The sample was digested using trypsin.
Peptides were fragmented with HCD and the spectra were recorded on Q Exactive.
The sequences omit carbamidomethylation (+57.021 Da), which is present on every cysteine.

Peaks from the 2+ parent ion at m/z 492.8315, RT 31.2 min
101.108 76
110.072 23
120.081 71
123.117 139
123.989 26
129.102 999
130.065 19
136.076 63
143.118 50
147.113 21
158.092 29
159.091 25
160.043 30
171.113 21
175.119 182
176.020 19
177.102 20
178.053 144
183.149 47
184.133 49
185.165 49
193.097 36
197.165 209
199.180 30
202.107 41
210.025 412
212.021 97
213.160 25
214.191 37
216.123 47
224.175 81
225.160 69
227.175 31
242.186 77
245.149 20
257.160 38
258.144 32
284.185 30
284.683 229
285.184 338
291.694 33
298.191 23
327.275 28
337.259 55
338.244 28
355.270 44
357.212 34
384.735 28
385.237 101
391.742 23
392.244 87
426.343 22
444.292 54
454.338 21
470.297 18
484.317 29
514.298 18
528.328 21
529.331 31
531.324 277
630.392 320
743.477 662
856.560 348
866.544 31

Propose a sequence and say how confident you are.
KLLVSGLVR (very strong, 99%)

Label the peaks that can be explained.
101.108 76 a1
110.072 23 unassigned
120.081 71 unassigned
123.117 139 unassigned
123.989 26 unassigned
129.102 999 unassigned
130.065 19 unassigned
136.076 63 unassigned
143.118 50 unassigned
147.113 21 unassigned
158.092 29 y1-NH3
159.091 25 unassigned
160.043 30 unassigned
171.113 21 unassigned
175.119 182 y1
176.020 19 unassigned
177.102 20 unassigned
178.053 144 unassigned
183.149 47 unassigned
184.133 49 unassigned
185.165 49 unassigned
193.097 36 unassigned
197.165 209 unassigned
199.180 30 unassigned
202.107 41 unassigned
210.025 412 unassigned
212.021 97 unassigned
213.160 25 unassigned
214.191 37 a2
216.123 47 unassigned
224.175 81 b2-H2O
225.160 69 b2-NH3
227.175 31 unassigned
242.186 77 b2
245.149 20 unassigned
257.160 38 y2-NH3
258.144 32 SGL internal
284.185 30 unassigned
284.683 229 unassigned
285.184 338 unassigned
291.694 33 unassigned
298.191 23 unassigned
327.275 28 a3
337.259 55 b3-H2O
338.244 28 b3-NH3
355.270 44 b3
357.212 34 LVSG internal
384.735 28 unassigned
385.237 101 unassigned
391.742 23 unassigned
392.244 87 unassigned
426.343 22 a4
444.292 54 y4
454.338 21 b4
470.297 18 unassigned
484.317 29 prec-NH3^2
514.298 18 y5-NH3
528.328 21 unassigned
529.331 31 unassigned
531.324 277 y5
630.392 320 y6
743.477 662 y7
856.560 348 y8
866.544 31 unassigned

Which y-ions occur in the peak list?
y1, y4, y5, y6, y7 and y8.

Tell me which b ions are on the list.
b2, b3 and b4.